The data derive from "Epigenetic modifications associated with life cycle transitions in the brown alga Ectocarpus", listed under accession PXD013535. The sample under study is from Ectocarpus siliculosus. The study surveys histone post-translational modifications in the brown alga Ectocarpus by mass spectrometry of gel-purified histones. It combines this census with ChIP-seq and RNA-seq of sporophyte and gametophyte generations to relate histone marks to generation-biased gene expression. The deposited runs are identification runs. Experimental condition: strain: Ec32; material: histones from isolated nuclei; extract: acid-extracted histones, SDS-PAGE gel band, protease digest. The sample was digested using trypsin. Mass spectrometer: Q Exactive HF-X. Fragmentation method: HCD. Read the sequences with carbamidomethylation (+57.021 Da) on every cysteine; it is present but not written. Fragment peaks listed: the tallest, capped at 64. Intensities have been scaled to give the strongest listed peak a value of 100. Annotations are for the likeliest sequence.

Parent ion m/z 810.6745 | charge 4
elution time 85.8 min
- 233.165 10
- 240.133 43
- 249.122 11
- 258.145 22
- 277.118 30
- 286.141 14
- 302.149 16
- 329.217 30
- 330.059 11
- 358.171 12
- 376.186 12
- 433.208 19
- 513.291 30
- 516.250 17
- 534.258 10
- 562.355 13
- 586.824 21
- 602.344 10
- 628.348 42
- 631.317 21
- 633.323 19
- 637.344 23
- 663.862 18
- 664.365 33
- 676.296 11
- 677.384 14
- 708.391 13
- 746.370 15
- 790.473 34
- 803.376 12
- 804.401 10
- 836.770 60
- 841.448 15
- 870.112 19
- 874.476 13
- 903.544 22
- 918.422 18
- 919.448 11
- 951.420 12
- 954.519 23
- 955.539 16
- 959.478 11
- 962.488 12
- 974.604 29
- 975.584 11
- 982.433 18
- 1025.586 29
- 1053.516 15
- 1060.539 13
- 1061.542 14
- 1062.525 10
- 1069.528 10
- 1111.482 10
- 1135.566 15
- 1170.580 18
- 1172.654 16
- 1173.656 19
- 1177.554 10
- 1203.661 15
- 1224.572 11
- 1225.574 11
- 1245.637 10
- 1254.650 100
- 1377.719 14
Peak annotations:
562.355 y(5)
677.384 y(6) +D
790.473 y(7) +L
903.544 y(8) +I
974.604 y(9) +A
602.344 y(11)(2+) +TQ
1061.542 y(20)(2+)
1170.580 y(22)(2+) +AF
804.401 y(23)(3+) +A
1254.650 y(24)(2+) +P
836.770 y(24)(3+)
1377.719 y(26)(2+) +FV
258.145 b(3) +VTG
633.323 b(6) +VEF
1069.528 b(21)(2+)
1245.637 y(24)-H2O(2+)
240.133 b(3)-H2O
286.141 internal-GVE
376.186 internal-VEF
433.208 internal-GVEF
ID: VTGVEFVPAAFSSDKSVDAETQAILDTVSKK, probability 0.90
Elemental formula: C143H231N35O50
Monoisotopic mass: 3238.6609 Da
Mass error: +2.5 ppm
Share of listed intensity explained: 40%
Backbone bonds with an ion: 14 of 30
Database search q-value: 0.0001